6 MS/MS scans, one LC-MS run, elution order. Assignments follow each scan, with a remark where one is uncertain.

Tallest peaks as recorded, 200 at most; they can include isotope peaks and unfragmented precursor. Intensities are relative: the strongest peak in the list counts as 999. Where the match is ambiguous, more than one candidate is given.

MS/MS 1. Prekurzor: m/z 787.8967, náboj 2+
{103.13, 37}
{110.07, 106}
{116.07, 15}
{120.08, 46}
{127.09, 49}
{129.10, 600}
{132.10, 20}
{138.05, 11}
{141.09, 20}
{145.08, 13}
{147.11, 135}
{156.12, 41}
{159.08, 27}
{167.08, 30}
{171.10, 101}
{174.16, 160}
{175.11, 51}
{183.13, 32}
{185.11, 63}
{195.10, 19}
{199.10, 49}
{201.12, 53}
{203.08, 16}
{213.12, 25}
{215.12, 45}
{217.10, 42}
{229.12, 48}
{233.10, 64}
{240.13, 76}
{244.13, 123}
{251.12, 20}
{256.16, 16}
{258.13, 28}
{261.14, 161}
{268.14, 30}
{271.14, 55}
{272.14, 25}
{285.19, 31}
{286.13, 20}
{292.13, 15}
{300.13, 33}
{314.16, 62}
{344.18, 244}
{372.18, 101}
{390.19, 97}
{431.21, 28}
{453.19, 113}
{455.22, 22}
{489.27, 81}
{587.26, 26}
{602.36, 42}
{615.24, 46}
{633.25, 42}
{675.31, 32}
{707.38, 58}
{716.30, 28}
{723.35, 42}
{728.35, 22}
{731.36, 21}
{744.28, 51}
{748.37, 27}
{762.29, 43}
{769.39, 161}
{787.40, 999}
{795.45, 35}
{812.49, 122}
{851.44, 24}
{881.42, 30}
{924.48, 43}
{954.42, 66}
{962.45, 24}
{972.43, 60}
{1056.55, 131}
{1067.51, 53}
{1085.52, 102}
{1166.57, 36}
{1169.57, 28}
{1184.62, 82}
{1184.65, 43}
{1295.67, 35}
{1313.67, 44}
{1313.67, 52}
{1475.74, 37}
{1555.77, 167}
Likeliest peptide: EMEKDEPLLVENK picked at isotope +1 [very strong, 99%]
Annotated peaks: y1-H2O (129.10), y1 (147.11), y9 (1056.55), y2-NH3 (244.13), y7 (812.49), b9 (1085.52), y3-H2O (372.18), y4 (489.27), b8-H2O (954.42), a2 (233.10), b8 (972.43), b9-H2O (1067.51), y11 (1313.67), b6-H2O (744.28), b5-H2O (615.24), y10 (1184.65), b6 (762.29), y5 (602.36), b5 (633.25), b10-H2O (1166.57), y11-H2O (1295.67), y7-NH3 (795.45), internal DEPL (455.22)

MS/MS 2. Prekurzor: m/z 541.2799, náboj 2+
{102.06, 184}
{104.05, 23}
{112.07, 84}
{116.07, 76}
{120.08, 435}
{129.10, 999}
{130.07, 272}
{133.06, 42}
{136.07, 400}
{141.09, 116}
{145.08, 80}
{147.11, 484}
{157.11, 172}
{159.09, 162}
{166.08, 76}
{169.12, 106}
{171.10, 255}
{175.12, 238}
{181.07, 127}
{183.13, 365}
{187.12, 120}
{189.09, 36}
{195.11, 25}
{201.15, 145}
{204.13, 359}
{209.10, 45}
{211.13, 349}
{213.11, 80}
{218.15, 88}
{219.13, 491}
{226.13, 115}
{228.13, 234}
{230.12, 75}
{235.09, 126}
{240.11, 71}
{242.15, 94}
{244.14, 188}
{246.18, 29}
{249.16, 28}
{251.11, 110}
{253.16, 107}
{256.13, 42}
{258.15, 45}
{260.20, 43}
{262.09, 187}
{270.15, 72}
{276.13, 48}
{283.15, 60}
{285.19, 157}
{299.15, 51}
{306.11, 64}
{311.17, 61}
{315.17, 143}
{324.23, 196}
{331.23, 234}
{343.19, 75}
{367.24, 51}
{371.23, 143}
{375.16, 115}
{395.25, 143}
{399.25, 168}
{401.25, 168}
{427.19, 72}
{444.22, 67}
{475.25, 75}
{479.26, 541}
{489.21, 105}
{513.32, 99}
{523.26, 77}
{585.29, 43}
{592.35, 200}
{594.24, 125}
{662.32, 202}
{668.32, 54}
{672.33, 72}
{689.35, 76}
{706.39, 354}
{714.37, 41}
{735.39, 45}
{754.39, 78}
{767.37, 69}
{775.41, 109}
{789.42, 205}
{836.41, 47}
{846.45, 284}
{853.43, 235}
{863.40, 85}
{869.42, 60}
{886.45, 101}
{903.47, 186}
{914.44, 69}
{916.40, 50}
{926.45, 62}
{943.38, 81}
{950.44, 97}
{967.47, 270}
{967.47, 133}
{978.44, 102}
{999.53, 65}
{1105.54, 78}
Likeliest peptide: INM(+15.99)NIFQGK picked at isotope +1 [very strong, 99%]
Annotated peaks: y4 (479.26), immonium F (120.08), y2 (204.13), y6 (706.39), y8 (967.47), y7 (853.43), b2 (228.13), y7-CH4SO (789.42), y5 (592.35), y8-CH4SO (903.47), y3-NH3 (315.17), b4 (489.21), y8-NH3 (950.44), b3-CH4SO (311.17)

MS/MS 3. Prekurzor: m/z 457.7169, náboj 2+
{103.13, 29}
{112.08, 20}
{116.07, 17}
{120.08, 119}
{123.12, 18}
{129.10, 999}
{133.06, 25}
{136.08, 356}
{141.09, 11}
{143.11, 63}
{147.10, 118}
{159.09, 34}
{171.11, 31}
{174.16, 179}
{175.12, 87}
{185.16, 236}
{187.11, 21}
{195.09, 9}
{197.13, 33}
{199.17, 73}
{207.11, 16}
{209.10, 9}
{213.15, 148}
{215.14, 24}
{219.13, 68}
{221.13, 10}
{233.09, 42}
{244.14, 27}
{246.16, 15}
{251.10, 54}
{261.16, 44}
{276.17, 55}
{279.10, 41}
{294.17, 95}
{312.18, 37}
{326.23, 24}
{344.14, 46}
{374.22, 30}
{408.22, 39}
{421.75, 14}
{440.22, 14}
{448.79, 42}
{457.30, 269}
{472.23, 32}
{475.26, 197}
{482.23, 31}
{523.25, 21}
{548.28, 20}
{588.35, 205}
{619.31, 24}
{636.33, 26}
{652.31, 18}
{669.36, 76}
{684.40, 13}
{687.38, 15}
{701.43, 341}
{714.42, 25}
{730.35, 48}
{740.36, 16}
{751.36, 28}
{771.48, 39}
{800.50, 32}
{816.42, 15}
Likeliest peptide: YDLDFKN [strong, 90%]
Annotated peaks: immonium Y (136.08), immonium F (120.08), a2 (251.10), y2 (261.16), b2 (279.10), y3 (408.22), y6 (751.36), y5 (636.33), y1 (133.06), y5-NH3 (619.31), y4 (523.25)

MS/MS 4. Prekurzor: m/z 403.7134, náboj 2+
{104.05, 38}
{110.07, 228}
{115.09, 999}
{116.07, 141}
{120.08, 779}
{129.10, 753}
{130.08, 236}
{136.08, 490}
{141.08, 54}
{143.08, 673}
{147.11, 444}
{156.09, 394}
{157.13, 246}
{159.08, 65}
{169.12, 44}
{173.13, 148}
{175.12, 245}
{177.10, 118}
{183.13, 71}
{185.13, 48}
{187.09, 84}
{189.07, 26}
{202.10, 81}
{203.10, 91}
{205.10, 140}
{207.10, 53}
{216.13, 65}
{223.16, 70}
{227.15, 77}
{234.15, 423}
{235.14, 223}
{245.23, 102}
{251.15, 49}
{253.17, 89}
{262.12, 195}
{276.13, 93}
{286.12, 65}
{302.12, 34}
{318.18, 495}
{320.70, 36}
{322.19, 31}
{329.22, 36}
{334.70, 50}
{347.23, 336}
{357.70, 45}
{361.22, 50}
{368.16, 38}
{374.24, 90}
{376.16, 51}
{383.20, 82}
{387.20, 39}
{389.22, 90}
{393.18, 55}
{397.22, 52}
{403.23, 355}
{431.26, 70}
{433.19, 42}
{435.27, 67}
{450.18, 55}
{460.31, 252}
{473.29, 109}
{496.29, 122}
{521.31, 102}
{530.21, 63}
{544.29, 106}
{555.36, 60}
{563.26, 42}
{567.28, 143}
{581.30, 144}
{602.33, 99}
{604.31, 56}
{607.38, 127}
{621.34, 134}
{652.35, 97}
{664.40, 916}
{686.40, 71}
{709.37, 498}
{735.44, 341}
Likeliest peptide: PGMFNLK [moderate, 80%]; alternatively anything else [very weak, 20%]
Annotated peaks: immonium F (120.08), y6 (709.37), y1 (147.11), y4 (521.31), y5 (652.35), y3 (374.24), b3 (286.12), b5-NH3 (530.21), b4 (433.19), immonium M (104.05)

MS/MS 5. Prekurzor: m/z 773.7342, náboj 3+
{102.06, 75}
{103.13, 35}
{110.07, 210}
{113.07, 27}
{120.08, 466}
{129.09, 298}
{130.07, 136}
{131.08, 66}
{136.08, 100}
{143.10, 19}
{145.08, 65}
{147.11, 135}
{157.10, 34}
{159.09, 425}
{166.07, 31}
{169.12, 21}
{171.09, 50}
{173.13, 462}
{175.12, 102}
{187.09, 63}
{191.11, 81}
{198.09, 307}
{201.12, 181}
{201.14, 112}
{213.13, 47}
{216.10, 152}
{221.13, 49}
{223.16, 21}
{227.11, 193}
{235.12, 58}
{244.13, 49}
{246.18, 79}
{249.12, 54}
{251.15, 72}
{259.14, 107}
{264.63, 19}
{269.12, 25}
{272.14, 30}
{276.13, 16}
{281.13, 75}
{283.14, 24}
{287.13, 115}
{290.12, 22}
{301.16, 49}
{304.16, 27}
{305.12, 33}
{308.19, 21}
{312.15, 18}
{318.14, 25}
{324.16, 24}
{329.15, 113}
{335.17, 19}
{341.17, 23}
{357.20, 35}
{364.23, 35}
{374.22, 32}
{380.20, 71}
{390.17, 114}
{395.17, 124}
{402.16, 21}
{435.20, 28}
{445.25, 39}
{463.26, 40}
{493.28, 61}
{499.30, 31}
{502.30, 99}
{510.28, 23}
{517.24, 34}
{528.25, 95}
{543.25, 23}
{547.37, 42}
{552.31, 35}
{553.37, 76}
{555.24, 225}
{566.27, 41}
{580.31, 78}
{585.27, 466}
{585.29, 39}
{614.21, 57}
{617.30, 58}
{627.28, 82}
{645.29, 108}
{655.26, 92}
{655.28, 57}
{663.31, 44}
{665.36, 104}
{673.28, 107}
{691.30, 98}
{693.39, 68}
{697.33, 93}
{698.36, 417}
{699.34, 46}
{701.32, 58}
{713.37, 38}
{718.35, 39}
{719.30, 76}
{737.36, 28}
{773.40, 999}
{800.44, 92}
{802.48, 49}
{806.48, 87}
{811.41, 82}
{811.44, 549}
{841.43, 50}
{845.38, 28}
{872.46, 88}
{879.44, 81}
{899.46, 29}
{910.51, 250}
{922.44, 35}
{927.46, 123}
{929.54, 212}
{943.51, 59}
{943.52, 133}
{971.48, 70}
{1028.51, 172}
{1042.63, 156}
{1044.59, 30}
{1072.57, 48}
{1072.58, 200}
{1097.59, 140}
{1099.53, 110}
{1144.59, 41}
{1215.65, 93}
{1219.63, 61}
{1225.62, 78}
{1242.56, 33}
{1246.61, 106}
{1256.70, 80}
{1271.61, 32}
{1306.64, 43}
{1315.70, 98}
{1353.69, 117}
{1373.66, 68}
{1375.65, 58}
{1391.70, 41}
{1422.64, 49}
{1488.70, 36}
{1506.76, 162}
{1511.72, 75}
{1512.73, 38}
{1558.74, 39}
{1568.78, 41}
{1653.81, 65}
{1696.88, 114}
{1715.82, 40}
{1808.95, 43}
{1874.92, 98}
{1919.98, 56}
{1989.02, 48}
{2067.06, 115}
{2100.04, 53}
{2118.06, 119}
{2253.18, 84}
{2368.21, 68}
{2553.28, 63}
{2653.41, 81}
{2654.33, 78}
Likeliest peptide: TVELHIIHEFATDFYGAQVK picked at isotope +1 [very strong, 99%]
Annotated peaks: immonium F (120.08), a2 (173.13), immonium H (110.07), b9 (1072.58), b2 (201.12), y9 (1028.51), b13 (1506.76), y1 (147.11), b8 (943.52), y8 (927.46), y18 (2118.06), y10 (1099.53), y11 (1246.61), y6 (665.36), immonium Y (136.08), y5 (502.30), b7 (806.48), y2 (246.18), b5 (580.31), b6 (693.39), b14 (1653.81), b10 (1219.63), y12 (1375.65), y18-H2O (2100.04), y17 (1989.02), b8-H2O++ (463.26), internal LHI (364.23), a5 (552.31), b3-H2O (312.15)

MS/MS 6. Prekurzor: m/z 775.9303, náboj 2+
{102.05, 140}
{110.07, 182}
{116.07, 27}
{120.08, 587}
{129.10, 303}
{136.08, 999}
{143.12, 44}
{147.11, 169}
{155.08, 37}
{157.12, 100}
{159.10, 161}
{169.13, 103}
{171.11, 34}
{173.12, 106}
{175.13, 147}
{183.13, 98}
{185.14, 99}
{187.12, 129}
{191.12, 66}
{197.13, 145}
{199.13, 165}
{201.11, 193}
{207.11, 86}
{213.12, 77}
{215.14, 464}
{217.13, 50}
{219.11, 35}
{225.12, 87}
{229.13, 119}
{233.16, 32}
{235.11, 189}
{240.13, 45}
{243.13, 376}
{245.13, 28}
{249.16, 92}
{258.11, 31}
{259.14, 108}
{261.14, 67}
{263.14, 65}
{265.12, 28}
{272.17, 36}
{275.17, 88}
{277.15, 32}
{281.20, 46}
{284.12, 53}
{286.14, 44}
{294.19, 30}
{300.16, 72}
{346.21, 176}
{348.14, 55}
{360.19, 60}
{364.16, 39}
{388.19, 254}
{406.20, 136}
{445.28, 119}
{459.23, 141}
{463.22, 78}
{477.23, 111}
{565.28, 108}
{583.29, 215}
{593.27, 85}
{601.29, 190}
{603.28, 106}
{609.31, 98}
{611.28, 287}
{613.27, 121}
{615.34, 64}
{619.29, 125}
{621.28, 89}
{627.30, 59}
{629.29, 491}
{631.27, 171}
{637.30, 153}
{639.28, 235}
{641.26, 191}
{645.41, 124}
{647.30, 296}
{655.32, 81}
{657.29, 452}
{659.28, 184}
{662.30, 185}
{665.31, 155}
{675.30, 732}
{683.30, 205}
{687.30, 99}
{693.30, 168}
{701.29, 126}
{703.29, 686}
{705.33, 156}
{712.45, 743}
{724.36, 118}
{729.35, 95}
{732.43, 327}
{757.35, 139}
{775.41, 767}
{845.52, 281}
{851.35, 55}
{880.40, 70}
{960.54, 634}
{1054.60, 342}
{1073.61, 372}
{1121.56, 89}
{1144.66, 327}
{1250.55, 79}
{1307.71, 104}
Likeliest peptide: ELYALDLSSLVAGAK picked at isotope +1 [very strong, 99%]
Annotated peaks: immonium Y (136.08), y10 (960.54), a2 (215.14), b2 (243.13), y11 (1073.61), y8 (732.43), y12 (1144.66), y9 (845.52), b3-H2O (388.19), y4 (346.21), y1 (147.11), b4-H2O (459.23), a1 (102.05), b3 (406.20), y7 (645.41), y5 (445.28), b4 (477.23), y13 (1307.71), y3 (275.17), b2-H2O (225.12), internal YALD (463.22), internal ALD (300.16)

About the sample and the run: Protease used: trypsin.